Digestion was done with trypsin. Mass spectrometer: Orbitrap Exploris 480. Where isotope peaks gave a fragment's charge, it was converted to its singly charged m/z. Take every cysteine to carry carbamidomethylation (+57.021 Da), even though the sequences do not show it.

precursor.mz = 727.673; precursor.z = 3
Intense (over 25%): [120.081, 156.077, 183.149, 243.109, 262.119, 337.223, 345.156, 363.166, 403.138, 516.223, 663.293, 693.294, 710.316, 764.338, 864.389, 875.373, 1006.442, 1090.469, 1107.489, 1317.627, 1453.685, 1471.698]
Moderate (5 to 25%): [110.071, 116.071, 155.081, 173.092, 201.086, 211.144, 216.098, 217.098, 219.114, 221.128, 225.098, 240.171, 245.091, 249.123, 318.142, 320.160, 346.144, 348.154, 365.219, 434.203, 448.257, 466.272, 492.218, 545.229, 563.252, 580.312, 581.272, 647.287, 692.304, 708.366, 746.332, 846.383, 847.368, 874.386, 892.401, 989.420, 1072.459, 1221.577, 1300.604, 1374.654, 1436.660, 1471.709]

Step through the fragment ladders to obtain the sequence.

With m/z 727.673 and charge 3+, the precursor has a neutral mass of 2179.997 Da.

We read the y series from the C-terminus, starting from water plus a proton (19.018):
y1 156.077: +137.059 = H
y2 243.109: +87.032 = S
y3 403.138: +160.029 = C(+57.02)
y4 516.223: +113.085 = L/I
y5 663.293: +147.070 = F
y6 764.338: +101.045 = T
y7 892.401: +128.063 = Q
y8 1006.442: +114.041 = N
y9 1107.489: +101.047 = T
y11 1317.627: +210.138 = a gap, perhaps L/I + P
y12 1374.654: +57.027 = G
y13 1471.698: +97.044 = P
Remaining mass between the last y ion and MH+: 709.31 = an unassigned stretch

The b series is read from the N-terminus and starts from a proton (1.007):
b2 262.119: +261.112 = a gap, perhaps F + N
b3 363.166: +101.047 = T
b5 581.272: +218.106 = a gap, perhaps A + F
b6 710.316: +129.044 = E
b8 864.389: +154.073 = a gap, perhaps G + P

Reading, N- to C-terminus: <gap 261.112>T<gap 218.106>EPG<gap 210.138>TNQTFLCSH (unresolved stretches are given as masses). Mass does not tell L from I, so L stands for either.

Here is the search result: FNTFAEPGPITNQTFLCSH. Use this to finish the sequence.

261.112: FN, 261.111 by calculation
218.106: FA, 218.106 by calculation
210.138: PI, 210.137 by calculation
The peptide's calculated mass is 2180.000 Da.

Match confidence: firm
Assignments: 110.071: immonium H; 120.081: immonium F; 155.081: internal-PG; 156.077: y1+; 173.092: internal-AE-CO; 183.149: internal-PI-CO; 201.086: internal-AE; 211.144: internal-PI; 216.098: internal-NT; 219.114: internal-FA; 221.128: internal-TF-CO; 225.098: y2-H2O+; 243.109: y2+; 245.091: b2-NH3+; 249.123: internal-TF; 262.119: b2+; 320.160: internal-TFA; 345.156: b3-H2O+; 346.144: b3-NH3+; 348.154: internal-FAE; 363.166: b3+; 365.219: internal-PGPI; 403.138: y3+; 434.203: internal-NTFA; 516.223: y4+; 580.312: internal-PGPITN; 581.272: b5+; 663.293: y5+; 692.304: b6-H2O+; 693.294: b6-NH3+; 710.316: b6+; 746.332: y6-H2O+; 764.338: y6+; 846.383: b8-H2O+; 847.368: b8-NH3+; 864.389: b8+; 874.386: y7-H2O+; 875.373: y7-NH3+; 892.401: y7+; 989.420: y8-NH3+; 1006.442: y8+; 1090.469: y9-NH3+; 1107.489: y9+; 1300.604: y11-NH3+; 1317.627: y11+; 1374.654: y12+; 1453.685: y13-H2O+; 1471.698: y13+